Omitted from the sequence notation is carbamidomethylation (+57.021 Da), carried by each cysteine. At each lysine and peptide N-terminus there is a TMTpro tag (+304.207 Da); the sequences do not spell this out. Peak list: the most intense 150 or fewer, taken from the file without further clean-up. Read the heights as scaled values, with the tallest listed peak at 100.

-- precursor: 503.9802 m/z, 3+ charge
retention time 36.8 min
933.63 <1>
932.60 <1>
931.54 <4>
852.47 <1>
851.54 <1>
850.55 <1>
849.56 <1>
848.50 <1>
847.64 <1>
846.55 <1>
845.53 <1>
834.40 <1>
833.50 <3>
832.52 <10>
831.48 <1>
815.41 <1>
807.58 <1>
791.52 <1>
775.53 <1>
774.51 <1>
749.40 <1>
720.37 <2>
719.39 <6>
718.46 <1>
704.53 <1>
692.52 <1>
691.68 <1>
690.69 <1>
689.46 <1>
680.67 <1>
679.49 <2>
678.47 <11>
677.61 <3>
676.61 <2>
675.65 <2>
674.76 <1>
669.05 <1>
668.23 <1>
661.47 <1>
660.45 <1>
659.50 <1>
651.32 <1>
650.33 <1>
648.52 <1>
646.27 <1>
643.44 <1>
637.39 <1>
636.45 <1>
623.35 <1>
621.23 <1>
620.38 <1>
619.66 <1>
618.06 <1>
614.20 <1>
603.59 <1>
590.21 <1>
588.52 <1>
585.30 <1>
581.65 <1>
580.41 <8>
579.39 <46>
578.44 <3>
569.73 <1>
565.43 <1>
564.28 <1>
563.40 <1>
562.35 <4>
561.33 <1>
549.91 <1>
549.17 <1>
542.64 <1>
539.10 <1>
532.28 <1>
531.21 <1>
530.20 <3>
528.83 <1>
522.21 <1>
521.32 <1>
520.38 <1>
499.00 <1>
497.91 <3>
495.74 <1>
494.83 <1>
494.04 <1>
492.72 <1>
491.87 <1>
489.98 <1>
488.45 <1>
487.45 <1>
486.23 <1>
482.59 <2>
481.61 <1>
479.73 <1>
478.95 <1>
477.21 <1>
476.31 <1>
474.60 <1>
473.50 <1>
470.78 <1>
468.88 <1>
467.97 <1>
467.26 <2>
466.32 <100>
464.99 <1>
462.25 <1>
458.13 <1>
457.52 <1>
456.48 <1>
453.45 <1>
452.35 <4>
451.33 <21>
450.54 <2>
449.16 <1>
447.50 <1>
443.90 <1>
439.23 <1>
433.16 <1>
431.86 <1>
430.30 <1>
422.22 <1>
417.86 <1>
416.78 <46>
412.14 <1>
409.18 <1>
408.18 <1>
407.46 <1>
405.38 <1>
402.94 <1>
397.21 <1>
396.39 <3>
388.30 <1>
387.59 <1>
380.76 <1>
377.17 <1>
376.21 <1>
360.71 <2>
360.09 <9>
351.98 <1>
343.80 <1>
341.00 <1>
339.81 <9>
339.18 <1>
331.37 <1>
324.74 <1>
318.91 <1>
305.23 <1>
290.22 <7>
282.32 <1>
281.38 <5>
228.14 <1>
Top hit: SQQALVQK
Chance of being right: 90%
Alternative assignments: none found
Mods: only the fixed ones
Elemental formula: C54[13C]14H118N14[15N]4O19
Calculated monoisotopic mass: 1508.9172 Da
Mass error: +1.1 ppm
Matched intensity: 77%
Bonds covered: 4 of 7
Order not fixed by the main ion series: S1-A4
Identified fragments: 466.32 [b6 2+]; 416.78 [b5 2+]; 579.39 [y2]; 451.33 [y1]; 678.47 [y3]; 832.52 [b5]; 339.81 [y3 2+]; 360.09 [b4 2+]; 580.41 [y2 M+1]; 290.22 [y2 2+]; 719.39 [b4]; 931.54 [b6]; 452.35 [y1 M+1]; 562.35 [y2-NH3]; 833.50 [b5 M+1]; 396.39 [y4 2+]; 679.49 [y3 M+1]; 720.37 [b4 M+1]; 932.60 [b6 M+1]; 563.40 [y2-NH3 M+1]

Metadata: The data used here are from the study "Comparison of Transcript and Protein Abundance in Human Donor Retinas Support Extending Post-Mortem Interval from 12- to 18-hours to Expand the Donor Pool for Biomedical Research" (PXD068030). Taxon: Homo sapiens. Recorded for this sample: material: retina (macular punch inferior to fovea); mixed in multiplex: post-mortem interval 12 h and 18 h, 7 donors; fraction: high pH fraction 25% acetonitrile. The protease here was trypsin. The peptide ions were fragmented by CID; the mass spectrometer was Orbitrap Eclipse. Fragment tolerance: 0.5 m/z.